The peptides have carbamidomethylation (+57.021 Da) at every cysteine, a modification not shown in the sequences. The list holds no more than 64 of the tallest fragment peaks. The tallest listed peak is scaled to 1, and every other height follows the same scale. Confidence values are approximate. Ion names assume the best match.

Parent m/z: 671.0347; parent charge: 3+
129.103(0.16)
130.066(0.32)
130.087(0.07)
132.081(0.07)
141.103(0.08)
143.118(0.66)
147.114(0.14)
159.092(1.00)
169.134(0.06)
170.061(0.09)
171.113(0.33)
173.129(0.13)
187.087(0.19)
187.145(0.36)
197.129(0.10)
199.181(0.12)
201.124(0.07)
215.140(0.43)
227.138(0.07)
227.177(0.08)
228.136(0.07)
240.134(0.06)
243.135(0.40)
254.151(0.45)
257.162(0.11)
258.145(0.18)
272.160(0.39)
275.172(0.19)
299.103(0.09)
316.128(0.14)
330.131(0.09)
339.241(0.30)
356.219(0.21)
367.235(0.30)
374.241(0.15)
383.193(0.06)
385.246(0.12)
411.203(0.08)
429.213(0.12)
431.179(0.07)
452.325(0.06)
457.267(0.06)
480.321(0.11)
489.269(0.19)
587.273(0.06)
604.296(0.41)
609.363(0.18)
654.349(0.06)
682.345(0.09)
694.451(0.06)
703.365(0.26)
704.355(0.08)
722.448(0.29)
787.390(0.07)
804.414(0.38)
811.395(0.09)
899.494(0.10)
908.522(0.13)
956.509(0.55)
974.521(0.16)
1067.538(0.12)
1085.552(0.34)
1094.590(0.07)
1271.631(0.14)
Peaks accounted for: 147.114 [y1]; 275.172 [y2]; 374.241 [y3]; 489.269 [y4]; 604.296 [y5]; 703.365 [y6]; 804.414 [y7]; 974.521 [y9]; 1085.552 [y10]; 1271.631 [y11]; 171.113 [b2]; 272.160 [b3]; 385.246 [b4]; 1094.590 [b10]; 129.103 [y1-H2O]; 130.087 [y1-NH3]; 257.162 [y2-H2O]; 258.145 [y2-NH3]; 587.273 [y5-NH3]; 787.390 [y7-NH3]; 899.494 [y8-H2O]; 956.509 [y9-H2O]; 1067.538 [y10-H2O]; 254.151 [b3-H2O]; 367.235 [b4-H2O]; 480.321 [b5-H2O]; 609.363 [b6-H2O]; 722.448 [b7-H2O]; 908.522 [b8-H2O]; 143.118 [a2]; 173.129 [int TV-CO]; 187.145 [int LT-CO]; 197.129 [int LT-H2O]; 199.181 [int LI-CO]; 201.124 [int TV]; 215.140 [int LT]; 227.177 [int LI]; 228.136 [int VQ]; 243.135 [int IE]; 330.131 [int VDD]; 356.219 [int LIE]; 383.193 [int E[Dehydrated]GLT]; 411.203 [int LWE[Dehydrated]]; 429.213 [int ELW]; 431.179 [int TVDD]; 457.267 [int TLIE]; 159.092 [immonium W]
Proposed peptides:
1) GLTLIELWE[Dehydrated]GLTVDDVQK | 70%
2) GLTLIE[Dehydrated]LWEGLTVDDVQK | 5%
Neutral mass: 2010.082 Da

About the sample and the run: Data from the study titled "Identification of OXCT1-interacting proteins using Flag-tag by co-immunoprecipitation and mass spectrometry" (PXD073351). This sample is of Homo sapiens origin. The sample: strain: Huh7; material: cells; extract: Flag immunoprecipitate, in-gel trypsin digest. Protease for the digest: trypsin. Which instrument and fragmentation? Q Exactive HF-X and HCD.